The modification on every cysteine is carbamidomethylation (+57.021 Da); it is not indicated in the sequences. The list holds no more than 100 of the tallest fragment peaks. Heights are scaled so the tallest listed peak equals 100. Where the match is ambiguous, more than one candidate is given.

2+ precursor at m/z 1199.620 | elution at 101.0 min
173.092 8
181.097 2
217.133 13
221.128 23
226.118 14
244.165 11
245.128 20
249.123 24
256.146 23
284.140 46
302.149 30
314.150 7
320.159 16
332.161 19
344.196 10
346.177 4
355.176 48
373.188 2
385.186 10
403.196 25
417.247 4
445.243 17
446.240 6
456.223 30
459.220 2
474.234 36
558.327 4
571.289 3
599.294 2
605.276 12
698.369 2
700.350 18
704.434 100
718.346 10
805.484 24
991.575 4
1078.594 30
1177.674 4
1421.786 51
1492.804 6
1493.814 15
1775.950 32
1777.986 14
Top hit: TFATAMPWAPFVSWTPSFLLK
Match probability: 99%
Alternatives: none found
Monoisotopic mass: 2397.2231 Da
Matched intensity: 83%
Interpreted peaks: 173.092 = int(AT); 217.133 = int(PF-CO); 221.128 = a2+; 245.128 = int(PF); 249.123 = b2+; 256.146 = int(PW-CO); 284.140 = int(PW); 302.149 = b3-H2O+; 314.150 = int(PSF-H2O); 320.159 = b3+; 332.161 = int(PSF); 344.196 = int(PFV); 355.176 = int(PWA); 373.188 = int(VSW); 385.186 = int(WTP); 403.196 = b4-H2O+; 445.243 = int(PSFL); 474.234 = b5-H2O+; 558.327 = int(PSFLL); 599.294 = int(PWAPF); 605.276 = b6-H2O+; 698.369 = int(PWAPFV); 704.434 = y6+; 805.484 = y7+; 991.575 = y8+; 1078.594 = y9+; 1177.674 = y10+; 1421.786 = y12+; 1492.804 = y13+; 1775.950 = y15+

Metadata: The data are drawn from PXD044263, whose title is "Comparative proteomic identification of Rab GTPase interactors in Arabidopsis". Taxonomy: Arabidopsis thaliana. The sample: strain: Col-0; material: roots; treatment: naphthyl acetic acid; dose: 5 µM; time: 3 days after treatment (17 days growth); medium: 0.3x Murashige and Skoog, 1% sucrose, liquid; extract: anti-GFP co-immunoprecipitation of crosslinked microsomes. Proteins were proteolysed with trypsin. The instrument was Q Exactive.